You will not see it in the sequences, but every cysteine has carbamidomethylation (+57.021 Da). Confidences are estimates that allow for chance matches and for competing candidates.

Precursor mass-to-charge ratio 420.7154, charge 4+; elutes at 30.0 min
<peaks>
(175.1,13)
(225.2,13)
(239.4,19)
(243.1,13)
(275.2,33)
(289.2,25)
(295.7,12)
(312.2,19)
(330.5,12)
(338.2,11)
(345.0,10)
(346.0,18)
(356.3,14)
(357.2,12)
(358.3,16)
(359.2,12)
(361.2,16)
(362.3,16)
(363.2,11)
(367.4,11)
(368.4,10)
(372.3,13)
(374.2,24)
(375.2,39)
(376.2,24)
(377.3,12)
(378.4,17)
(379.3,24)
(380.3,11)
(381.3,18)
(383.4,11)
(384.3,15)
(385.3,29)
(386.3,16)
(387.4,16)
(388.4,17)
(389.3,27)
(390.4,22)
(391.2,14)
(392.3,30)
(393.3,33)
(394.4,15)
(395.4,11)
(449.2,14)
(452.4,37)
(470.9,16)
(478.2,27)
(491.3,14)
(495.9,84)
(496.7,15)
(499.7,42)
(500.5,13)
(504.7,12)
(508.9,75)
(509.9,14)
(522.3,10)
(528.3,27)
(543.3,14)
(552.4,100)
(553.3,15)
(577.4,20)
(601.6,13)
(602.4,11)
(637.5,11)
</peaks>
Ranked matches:
  PATHAVLFSSGYHHR [very strong, 99%]
Modifications: none
Formula: C76H110N24O20
Explained intensity: 23%
Source protein: RRM domain-containing protein (TCDM_04393, V5BL51)
Peptide ends: one end was not made by the enzyme
Fragment assignments:
<peaks>
(175.1,13) = y1
(225.2,13) = n/a
(239.4,19) = n/a
(243.1,13) = n/a
(275.2,33) = n/a
(289.2,25) = n/a
(295.7,12) = n/a
(312.2,19) = y2
(330.5,12) = n/a
(338.2,11) = n/a
(345.0,10) = n/a
(346.0,18) = b7++
(356.3,14) = n/a
(357.2,12) = n/a
(358.3,16) = n/a
(359.2,12) = n/a
(361.2,16) = n/a
(362.3,16) = n/a
(363.2,11) = n/a
(367.4,11) = n/a
(368.4,10) = n/a
(372.3,13) = n/a
(374.2,24) = n/a
(375.2,39) = n/a
(376.2,24) = n/a
(377.3,12) = n/a
(378.4,17) = n/a
(379.3,24) = n/a
(380.3,11) = n/a
(381.3,18) = n/a
(383.4,11) = n/a
(384.3,15) = n/a
(385.3,29) = n/a
(386.3,16) = n/a
(387.4,16) = n/a
(388.4,17) = n/a
(389.3,27) = n/a
(390.4,22) = n/a
(391.2,14) = n/a
(392.3,30) = n/a
(393.3,33) = n/a
(394.4,15) = n/a
(395.4,11) = n/a
(449.2,14) = y3
(452.4,37) = n/a
(470.9,16) = n/a
(478.2,27) = b5
(491.3,14) = n/a
(495.9,84) = y8++
(496.7,15) = n/a
(499.7,42) = n/a
(500.5,13) = n/a
(504.7,12) = n/a
(508.9,75) = n/a
(509.9,14) = n/a
(522.3,10) = n/a
(528.3,27) = n/a
(543.3,14) = n/a
(552.4,100) = y9++
(553.3,15) = n/a
(577.4,20) = b6
(601.6,13) = n/a
(602.4,11) = n/a
(637.5,11) = y11++
</peaks>

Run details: Sample origin: Trypanosoma cruzi Dm28c. Experimental condition: strain: Dm28c; treatment: pull-down bait TcSub2. Digestion protease: trypsin. For these measurements the instrument was LTQ Orbitrap XL ETD. MS2 resolution: low (0.5 m/z tolerance).